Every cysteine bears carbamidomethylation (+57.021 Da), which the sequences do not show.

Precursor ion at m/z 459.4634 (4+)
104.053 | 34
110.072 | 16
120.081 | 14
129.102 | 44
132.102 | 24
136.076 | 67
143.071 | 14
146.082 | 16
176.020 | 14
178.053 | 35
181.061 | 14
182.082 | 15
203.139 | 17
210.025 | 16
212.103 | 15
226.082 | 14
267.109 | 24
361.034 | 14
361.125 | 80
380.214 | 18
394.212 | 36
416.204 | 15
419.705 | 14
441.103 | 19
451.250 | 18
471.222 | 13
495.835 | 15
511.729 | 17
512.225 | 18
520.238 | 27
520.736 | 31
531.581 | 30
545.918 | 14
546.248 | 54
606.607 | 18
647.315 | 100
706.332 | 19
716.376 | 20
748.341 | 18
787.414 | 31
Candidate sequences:
1. QNPYSRHSSMPRPDY, probability 90%
Intensity explained: 34%
Bonds covered: 4 of 14
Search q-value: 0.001
Taxon: Homo sapiens
Observed mass: 1833.824 Da
Fragment matches: 647.315 y5; 136.076 immonium Y; 104.053 immonium M; 520.736 b9-NH3(2+); 531.581 y13(3+); 520.238 b9-H2O(2+); 748.341 y12(2+); 110.072 immonium H; 182.082 y1; 226.082 b2-NH3

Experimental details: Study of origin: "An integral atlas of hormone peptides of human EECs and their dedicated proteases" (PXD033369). Species sampled: Homo sapiens. The sample: genotype: wild type. There was no protease digestion in this experiment. The peptides were measured on Orbitrap Exploris 480.